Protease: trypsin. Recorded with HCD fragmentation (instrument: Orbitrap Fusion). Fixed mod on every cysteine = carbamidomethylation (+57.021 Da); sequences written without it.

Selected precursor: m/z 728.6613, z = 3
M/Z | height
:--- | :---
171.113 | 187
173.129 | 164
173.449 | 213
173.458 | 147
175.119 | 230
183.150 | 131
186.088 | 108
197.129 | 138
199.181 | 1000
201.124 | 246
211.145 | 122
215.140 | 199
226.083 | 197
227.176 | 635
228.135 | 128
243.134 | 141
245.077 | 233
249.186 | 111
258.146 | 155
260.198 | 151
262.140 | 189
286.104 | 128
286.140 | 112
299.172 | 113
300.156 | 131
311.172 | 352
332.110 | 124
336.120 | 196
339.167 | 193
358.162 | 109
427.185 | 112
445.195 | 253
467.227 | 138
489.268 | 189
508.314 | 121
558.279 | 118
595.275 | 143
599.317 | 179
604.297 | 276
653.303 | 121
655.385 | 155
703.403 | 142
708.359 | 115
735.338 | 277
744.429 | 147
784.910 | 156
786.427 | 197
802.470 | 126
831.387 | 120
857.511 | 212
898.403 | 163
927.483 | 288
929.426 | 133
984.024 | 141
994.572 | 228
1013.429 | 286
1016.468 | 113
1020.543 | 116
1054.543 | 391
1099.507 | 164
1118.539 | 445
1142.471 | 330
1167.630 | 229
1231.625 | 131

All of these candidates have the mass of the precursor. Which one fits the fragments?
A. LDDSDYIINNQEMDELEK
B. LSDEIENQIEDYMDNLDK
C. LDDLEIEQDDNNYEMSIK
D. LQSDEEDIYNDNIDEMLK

Option B. b and y ions matched to peaks: 0 for A, 11 for B, 1 for C and 1 for D.

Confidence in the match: almost certain, 99%
Fragment annotation:
173.13: a2
201.12: b2
262.14: y2
332.11: internal SDE
358.16: internal DEI
427.19: b4-18
445.20: b4
489.27: y4
558.28: b5
604.30: y5
735.34: y6
898.40: y7
929.43: b8
1013.43: y8
1142.47: y9
Likely also present: ILIGGAM(ox)MFTFLK [z=2] - b2 227.18, y2 260.20, y4 508.31, y5 655.39, y6 786.43, y10 1118.54, y11 1231.63